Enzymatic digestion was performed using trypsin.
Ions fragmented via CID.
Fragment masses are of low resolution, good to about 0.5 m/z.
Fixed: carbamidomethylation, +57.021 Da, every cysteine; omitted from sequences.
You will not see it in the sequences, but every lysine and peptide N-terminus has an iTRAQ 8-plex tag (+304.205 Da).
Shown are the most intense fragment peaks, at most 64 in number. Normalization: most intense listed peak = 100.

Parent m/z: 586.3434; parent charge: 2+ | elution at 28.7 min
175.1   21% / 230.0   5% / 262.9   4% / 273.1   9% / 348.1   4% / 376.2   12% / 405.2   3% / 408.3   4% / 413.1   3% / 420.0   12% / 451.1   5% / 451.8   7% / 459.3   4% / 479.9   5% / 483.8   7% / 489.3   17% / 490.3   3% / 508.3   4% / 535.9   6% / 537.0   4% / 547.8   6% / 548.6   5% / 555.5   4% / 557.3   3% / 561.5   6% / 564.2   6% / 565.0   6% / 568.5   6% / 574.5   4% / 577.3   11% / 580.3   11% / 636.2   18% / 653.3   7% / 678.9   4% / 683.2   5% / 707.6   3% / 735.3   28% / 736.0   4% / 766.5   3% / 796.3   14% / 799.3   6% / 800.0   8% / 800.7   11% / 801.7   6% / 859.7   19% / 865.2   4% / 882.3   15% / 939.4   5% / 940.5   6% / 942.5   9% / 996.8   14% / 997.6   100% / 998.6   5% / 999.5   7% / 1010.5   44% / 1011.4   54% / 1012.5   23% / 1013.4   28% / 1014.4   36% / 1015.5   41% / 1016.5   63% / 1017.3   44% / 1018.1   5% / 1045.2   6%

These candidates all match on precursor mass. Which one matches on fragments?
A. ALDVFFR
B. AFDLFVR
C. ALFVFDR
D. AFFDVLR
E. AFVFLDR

Choice C (ALFVFDR). The b and y ions that match come to 7 for A, 4 for B, 10 for C, 4 for D and 5 for E.

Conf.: 99%
Matched peaks:
mz,ion
997.6,b6
735.3,b4
175.1,y1
636.2,b3
489.3,b2
882.3,b5
796.3,y6
376.2,b1
420.0,y3-NH3
577.3,prec-H2O++
273.1,y2-NH3
998.6,b6 iso1
683.2,y5
348.1,a1
490.3,b2 iso1